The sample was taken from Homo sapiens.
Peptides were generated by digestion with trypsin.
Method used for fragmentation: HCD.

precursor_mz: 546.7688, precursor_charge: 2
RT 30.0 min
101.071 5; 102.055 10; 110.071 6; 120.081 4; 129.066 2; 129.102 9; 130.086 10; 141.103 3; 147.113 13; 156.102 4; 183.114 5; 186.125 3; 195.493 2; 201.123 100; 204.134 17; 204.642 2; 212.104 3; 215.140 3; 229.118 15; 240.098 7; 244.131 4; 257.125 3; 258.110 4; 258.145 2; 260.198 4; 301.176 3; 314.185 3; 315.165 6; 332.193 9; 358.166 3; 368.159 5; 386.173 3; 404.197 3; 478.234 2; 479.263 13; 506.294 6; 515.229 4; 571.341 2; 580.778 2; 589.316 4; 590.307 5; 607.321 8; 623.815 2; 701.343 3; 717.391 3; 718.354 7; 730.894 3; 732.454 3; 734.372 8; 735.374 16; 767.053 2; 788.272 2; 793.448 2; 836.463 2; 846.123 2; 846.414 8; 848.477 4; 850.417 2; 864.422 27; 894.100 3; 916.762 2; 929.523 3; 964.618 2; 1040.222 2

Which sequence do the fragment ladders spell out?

A precursor at m/z 546.7688 with charge 2+ means a neutral mass of 1091.523 Da.

Beginning at water plus a proton (19.018), read the y ions from the C-terminus:
y1 147.113: +128.095 = K
y2 204.134: +57.021 = G
y3 332.193: +128.059 = Q
y4 479.263: +147.070 = F
y5 607.321: +128.058 = Q
y6 735.374: +128.053 = Q
y7 864.422: +129.048 = E
Subtract the last y ion from the whole peptide (MH+): 228.11 = a mass that would fit D + L/I, or E + V, or M + P

b ions, from the N-terminus, starting at a proton (1.007):
b2 229.118: +228.111 = a mass that would fit D + L/I, or E + V, or M + P
b3 358.166: +129.048 = E

Together the steps give (228.111 Da)EQQFQGK, with each open stretch written as its mass.

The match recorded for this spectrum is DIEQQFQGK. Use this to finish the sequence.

228.111 Da is DI, whose residues add up to 228.111.
The peptide's calculated mass is 1091.525 Da.

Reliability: 99%
Peak assignments: 147.113 (y1); 204.134 (y2); 332.193 (y3); 479.263 (y4); 607.321 (y5); 735.374 (y6); 864.422 (y7); 229.118 (b2); 358.166 (b3); 129.102 (y1-H2O); 130.086 (y1-NH3); 186.125 (y2-H2O); 314.185 (y3-H2O); 315.165 (y3-NH3); 718.354 (y6-NH3); 846.414 (y7-H2O); 201.123 (a2); 240.098 (int. EQ-H2O); 257.125 (int. QQ); 258.110 (int. EQ); 404.197 (int. QQF); 101.071 (immonium Q); 102.055 (immonium E); 120.081 (immonium F)